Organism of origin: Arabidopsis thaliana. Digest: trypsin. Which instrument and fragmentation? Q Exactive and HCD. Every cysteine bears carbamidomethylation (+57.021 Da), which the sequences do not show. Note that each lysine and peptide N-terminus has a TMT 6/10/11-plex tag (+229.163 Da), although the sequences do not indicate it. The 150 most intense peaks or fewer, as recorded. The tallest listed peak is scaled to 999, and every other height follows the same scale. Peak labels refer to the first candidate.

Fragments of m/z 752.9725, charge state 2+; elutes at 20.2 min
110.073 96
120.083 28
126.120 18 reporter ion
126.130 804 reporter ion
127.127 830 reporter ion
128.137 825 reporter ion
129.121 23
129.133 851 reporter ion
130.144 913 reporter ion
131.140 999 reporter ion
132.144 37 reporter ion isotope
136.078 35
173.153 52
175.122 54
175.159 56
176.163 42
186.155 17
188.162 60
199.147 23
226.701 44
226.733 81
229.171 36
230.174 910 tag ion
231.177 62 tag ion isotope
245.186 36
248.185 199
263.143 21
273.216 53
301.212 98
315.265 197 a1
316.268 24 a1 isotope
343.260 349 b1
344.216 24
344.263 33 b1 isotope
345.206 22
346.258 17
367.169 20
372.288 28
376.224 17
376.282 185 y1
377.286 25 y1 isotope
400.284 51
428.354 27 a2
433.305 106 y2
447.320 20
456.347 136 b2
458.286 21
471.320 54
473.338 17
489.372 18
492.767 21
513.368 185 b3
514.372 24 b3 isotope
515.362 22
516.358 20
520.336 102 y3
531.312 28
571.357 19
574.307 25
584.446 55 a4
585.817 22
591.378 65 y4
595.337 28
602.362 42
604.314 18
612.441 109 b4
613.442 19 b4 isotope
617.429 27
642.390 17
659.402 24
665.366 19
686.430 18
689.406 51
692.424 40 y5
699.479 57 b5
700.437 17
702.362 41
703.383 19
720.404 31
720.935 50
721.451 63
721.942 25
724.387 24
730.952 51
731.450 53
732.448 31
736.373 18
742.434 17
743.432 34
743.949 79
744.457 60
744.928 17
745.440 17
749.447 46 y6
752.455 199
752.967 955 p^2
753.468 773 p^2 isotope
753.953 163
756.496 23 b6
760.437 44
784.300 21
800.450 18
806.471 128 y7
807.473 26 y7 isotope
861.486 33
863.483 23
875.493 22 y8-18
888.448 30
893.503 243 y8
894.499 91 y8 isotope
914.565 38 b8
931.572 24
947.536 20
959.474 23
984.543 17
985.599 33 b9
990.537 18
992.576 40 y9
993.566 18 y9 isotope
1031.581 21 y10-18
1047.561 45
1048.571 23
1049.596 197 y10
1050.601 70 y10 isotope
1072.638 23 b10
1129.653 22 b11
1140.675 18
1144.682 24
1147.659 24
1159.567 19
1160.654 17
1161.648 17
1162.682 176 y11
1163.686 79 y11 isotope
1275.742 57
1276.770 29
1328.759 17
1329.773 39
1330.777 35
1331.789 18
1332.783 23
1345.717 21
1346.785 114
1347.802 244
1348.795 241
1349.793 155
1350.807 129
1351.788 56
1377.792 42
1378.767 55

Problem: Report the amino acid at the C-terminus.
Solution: K, that is, lysine.

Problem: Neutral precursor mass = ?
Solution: M = (m/z − 1.00728) × 2 = 1503.930 Da.

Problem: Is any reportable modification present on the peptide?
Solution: No modifications to list.

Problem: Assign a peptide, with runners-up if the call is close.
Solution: IIGVSGGTASGK (prob. 0.99)

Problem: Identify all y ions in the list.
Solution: y1, y2, y3, y4, y5, y6, y7, y8, y9, y10 and y11.

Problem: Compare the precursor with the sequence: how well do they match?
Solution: The deviation from the calculated m/z of 752.9586 is +18.5 ppm.

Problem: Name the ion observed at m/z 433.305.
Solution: The signal at m/z 433.305 corresponds to y2, namely the last 2 residues (GK), charge 1+.